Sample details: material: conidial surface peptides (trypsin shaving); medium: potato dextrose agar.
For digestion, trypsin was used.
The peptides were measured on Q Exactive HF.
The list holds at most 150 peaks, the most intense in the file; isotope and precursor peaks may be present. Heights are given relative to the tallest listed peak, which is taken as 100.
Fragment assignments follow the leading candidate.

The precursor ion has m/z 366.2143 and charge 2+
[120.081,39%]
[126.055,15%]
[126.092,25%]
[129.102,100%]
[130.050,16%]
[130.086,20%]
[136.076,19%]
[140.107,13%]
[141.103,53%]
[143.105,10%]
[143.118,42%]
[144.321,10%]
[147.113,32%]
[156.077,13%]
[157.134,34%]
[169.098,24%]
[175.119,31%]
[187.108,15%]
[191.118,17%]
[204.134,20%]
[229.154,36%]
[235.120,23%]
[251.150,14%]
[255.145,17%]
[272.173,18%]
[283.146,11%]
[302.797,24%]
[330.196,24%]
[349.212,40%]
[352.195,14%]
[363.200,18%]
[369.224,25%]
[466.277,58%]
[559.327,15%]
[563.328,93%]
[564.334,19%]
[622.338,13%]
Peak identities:
- 175.119: y(1) +R
- 272.173: y(2) +P
- 369.224: y(3) +P
- 466.277: y(4) +P
- 563.328: y(5) +P
- 169.098: b(2) +PA
- 363.200: b(4) +PP
- 255.145: y(2)-NH3
- 352.195: y(3)-NH3
- 141.103: a(2)
- 564.334: y(5) isotope
Possible identities:
1. PAPPPPR (0.80)
Measured neutral mass: 730.414 Da